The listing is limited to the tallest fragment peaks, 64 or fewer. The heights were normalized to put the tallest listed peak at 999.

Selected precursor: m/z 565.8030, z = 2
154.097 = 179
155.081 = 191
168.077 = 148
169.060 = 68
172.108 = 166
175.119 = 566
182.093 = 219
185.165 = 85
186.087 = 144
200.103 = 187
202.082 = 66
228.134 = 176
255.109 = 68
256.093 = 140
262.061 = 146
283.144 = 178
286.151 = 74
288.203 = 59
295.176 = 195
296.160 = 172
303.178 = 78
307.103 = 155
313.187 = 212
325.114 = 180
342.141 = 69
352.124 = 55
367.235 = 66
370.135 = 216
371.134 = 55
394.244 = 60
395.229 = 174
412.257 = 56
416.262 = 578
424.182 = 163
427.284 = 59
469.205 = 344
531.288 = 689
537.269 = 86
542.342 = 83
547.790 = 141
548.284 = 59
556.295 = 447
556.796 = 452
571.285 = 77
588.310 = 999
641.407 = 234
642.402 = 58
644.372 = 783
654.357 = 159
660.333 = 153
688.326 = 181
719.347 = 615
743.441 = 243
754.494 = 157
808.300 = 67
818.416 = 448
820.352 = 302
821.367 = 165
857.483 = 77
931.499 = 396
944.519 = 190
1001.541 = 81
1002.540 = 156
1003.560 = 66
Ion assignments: [(175.119, "y1 +R"), (303.178, "y2 +Q"), (588.310, "y5 +PST"), (719.347, "y6 +M"), (818.416, "y7 +V"), (931.499, "y8 +L"), (1002.540, "y9 +A"), (200.103, "b2 +QA"), (313.187, "b3 +L"), (412.257, "b4 +V"), (286.151, "y2-NH3"), (571.285, "y5-NH3"), (182.093, "b2-H2O"), (295.176, "b3-H2O"), (296.160, "b3-NH3"), (394.244, "b4-H2O"), (395.229, "b4-NH3"), (172.108, "a2"), (556.796, "precursor-H2O++")]
What it could be:
  QALVMPSTQR	0.99
Elemental formula: C47H83N15O15S
Calculated mass: 1129.5914 Da
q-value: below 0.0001
Protein match: PslE (pslE, Q9I1N4)
Organism: Pseudomonas aeruginosa
Neutral mass: 1129.591 Da
Stretches of unproven order: P6-T8

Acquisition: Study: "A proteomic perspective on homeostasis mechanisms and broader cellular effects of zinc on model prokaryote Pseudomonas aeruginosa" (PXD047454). Sample origin: Pseudomonas aeruginosa PAO1. Sample conditions: material: cells; medium: M9 minimal medium; time: 16 h (mid-log phase). Proteins were digested with trypsin. Spectra from Q Exactive.